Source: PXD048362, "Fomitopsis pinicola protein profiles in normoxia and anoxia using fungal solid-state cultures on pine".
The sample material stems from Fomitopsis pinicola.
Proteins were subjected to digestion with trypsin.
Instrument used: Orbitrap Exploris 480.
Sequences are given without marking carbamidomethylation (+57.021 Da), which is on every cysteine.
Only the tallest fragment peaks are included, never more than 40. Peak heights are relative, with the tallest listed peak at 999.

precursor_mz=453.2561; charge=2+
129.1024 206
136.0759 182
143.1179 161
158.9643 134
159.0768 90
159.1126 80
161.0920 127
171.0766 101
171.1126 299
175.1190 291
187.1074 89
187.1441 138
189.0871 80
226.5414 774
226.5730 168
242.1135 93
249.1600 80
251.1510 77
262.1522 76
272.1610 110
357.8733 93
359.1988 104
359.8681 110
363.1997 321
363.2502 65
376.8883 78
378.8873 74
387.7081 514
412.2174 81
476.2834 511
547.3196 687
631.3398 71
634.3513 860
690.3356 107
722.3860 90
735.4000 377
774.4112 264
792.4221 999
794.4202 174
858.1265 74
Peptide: LGTSALTSR (confidence 99%)
Modified residues: none; Share of listed intensity explained: 66%; Bond coverage: 8 of 8; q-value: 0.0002; Order taken from the database: none
Interpreted peaks: 143.1179 [a2] | 159.0768 [GT internal] | 161.0920 [TS-CO internal] | 171.0766 [TS-H2O internal] | 171.1126 [b2] | 175.1190 [y1] | 189.0871 [TS internal] | 262.1522 [y2] | 272.1610 [b3] | 363.1997 [y3] | 387.7081 [y8-H2O++] | 412.2174 [b5-H2O] | 476.2834 [y4] | 547.3196 [y5] | 634.3513 [y6] | 735.4000 [y7] | 774.4112 [y8-H2O] | 792.4221 [y8]